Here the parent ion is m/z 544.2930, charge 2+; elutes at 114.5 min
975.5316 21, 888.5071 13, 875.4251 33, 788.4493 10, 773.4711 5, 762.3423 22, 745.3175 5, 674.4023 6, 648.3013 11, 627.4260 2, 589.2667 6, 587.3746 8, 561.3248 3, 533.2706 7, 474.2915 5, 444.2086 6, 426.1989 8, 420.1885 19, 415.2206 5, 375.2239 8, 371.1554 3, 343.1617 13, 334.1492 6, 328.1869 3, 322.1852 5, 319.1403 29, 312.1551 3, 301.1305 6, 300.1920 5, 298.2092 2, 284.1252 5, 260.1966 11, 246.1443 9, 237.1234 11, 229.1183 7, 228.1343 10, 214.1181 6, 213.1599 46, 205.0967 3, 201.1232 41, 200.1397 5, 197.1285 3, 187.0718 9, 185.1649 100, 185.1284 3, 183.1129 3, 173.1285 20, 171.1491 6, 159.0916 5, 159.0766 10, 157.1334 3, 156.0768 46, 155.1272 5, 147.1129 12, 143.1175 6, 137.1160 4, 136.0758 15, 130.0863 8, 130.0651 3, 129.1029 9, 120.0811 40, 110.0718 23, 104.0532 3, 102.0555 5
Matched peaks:
185.1649,a_2
213.1599,b_2
156.0768,y_1
201.1232,internal-DL-CO
875.4251,y_7
319.1403,y_2
110.0718,imm. H
762.3423,y_6
420.1885,y_3
136.0758,imm. Y
343.1617,internal-IND
648.3013,y_5
228.1343,internal-IN
533.2706,y_4
229.1183,internal-DL
444.2086,internal-NDLT
301.1305,y_2-H2O
745.3175,y_6-NH3
200.1397,internal-IN-CO
Putative peptide: LVINDLTYH - 0.99
Modified residues: none
From protein: Calcium uniporter protein, mitochondrial (MCU, Q8NE86)
Taxon: Homo sapiens

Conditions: The sample originates from Homo sapiens. Recorded for this sample: material: formalin-fixed paraffin-embedded tumor tissue; clinical group: diffuse large B-cell lymphoma; mixed: patient tumor and super-SILAC cell line standard; extract: tryptic peptides, strong anion exchange fractionation. Fragmentation was done with HCD.